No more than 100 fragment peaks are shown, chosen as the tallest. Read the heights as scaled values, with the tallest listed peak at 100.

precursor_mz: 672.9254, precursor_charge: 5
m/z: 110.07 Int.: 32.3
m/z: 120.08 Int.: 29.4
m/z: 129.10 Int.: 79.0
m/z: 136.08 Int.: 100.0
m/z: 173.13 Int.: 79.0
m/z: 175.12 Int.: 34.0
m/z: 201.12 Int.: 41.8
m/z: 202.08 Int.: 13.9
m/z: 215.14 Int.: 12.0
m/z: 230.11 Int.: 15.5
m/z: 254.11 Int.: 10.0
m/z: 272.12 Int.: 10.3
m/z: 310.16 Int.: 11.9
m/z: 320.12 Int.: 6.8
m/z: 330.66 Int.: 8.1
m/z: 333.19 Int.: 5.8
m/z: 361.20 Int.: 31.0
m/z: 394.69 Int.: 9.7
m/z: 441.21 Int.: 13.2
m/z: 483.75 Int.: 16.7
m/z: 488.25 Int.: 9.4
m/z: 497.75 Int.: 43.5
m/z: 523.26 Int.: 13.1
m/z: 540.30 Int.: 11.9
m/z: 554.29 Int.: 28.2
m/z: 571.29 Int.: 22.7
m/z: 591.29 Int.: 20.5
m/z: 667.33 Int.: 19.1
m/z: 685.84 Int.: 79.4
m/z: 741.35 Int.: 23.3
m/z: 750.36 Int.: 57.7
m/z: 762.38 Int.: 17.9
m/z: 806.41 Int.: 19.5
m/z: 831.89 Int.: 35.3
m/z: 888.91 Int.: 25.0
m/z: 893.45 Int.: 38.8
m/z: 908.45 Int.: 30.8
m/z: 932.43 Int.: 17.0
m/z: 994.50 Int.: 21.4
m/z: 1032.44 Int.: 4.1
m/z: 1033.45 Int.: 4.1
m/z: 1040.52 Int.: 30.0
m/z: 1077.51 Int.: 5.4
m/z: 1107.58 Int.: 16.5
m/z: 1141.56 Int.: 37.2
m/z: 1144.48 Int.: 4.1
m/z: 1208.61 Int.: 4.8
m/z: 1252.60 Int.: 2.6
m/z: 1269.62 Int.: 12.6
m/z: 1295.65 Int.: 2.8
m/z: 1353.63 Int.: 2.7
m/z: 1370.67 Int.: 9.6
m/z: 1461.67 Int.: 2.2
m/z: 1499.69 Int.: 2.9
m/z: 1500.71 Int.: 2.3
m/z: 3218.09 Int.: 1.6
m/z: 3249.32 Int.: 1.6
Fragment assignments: 110.07 (imm(H)), 120.08 (imm(F)), 136.08 (imm(Y)), 173.13 (a2), 175.12 (y1), 201.12 (b2), 202.08 (internal-SN), 215.14 (internal-IT), 230.11 (internal-TQ), 361.20 (y2), 441.21 (b8²⁺), 497.75 (b9²⁺), 554.29 (b10²⁺), 571.29 (y9²⁺), 591.29 (y4), 685.84 (y11²⁺), 741.35 (y12-H2O²⁺), 750.36 (y12²⁺), 806.41 (y6), 831.89 (y13²⁺), 888.91 (y14²⁺), 893.45 (y7), 932.43 (y15²⁺), 994.50 (b9), 1040.52 (y8), 1107.58 (b10), 1141.56 (y9), 1252.60 (y10-NH3), 1269.62 (y10), 1295.65 (b12), 1353.63 (y11-NH3), 1370.67 (y11), 1500.71 (b27²⁺)
Proposed peptides: {"TVNKHGDEIITSTTSNYETQTFSSKTEWR": "99%"}
Modified residues: none
Elemental formula: C144H222N40O53
Error: +0.0 ppm
Bond coverage: 18 of 28
From protein: Pre-mRNA-processing-splicing factor 8 (PRPF8, Q6P2Q9)
Residues the ladder does not order: T1-V2, N3-E8, T11-S12, S24-K25, T26-E27

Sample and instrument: Sample: Homo sapiens. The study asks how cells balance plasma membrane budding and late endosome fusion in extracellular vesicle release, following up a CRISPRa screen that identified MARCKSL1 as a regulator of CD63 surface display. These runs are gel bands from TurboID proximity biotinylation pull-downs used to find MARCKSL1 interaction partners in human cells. Protein cleavage by trypsin. Peptide fragmentation: HCD.